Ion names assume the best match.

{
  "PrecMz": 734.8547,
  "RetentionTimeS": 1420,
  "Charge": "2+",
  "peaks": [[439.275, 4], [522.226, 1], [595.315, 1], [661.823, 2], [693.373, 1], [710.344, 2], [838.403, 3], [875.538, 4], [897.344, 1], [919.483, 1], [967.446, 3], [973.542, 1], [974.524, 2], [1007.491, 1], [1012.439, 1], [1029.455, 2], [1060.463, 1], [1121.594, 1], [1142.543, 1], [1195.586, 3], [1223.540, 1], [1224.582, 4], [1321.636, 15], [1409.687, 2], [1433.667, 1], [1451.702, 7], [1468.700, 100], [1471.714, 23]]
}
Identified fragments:
y12+: 1321.64
y11+: 1224.58
y8+: 967.45
y7+: 838.40
y6+: 710.34
b11+: 1223.54
y5+: 595.32
b10+: 1060.46
Top candidate: FPSGLQ[Deamidated]QDGEYVK
How sure: 0.95
Mods: deamidation on Q6
Molecular formula: C66H97N15O23
Calculated monoisotopic mass: 1467.6882 Da
Precursor mass error: +4.5 ppm
Matched intensity: 16%
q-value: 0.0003
Measured neutral mass: 1467.695 Da
Order not fixed by the main ion series: S3-L5, G9-E10, V12-K13

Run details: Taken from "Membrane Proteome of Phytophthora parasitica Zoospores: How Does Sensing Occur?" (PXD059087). Taxon: Phytophthora nicotianae. Digested with trypsin. MS/MS acquired on timsTOF Pro.